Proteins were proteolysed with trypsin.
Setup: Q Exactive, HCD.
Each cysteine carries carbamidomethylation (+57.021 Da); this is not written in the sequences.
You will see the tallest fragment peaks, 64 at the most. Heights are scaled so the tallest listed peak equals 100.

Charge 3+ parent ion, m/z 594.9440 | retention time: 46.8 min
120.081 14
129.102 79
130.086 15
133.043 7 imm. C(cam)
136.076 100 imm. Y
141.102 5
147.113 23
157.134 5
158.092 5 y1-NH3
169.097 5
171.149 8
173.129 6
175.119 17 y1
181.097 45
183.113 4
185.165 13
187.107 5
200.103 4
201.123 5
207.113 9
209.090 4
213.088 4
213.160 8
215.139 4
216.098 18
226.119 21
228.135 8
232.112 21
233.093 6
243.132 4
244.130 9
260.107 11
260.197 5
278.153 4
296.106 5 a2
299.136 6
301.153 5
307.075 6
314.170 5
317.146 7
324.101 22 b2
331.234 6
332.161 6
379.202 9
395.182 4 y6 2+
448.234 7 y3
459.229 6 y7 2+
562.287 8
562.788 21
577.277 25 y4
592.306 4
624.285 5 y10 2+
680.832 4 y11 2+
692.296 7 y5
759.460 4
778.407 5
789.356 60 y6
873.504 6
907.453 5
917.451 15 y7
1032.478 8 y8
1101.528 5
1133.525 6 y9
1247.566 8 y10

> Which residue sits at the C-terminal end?
Arginine, written R.

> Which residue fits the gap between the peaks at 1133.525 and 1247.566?
The spacing comes out at 114.041. That corresponds to asparagine (N), residue mass 114.043.

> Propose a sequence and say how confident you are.
YCVINTDKPDELCR
Est. probability: 99%
Alternative assignments: none in contention

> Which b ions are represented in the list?
b2.

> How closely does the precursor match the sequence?
theoretical_mz=594.9432; error=+1.4 ppm.

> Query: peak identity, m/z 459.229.
m/z 459.229 is assigned as y7 2+, that is, the last 7 residues (KPDELCR), charge 2+.

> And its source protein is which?
Membrane protein, putative (TDE_0930, Q73P69), residues 199 to 212.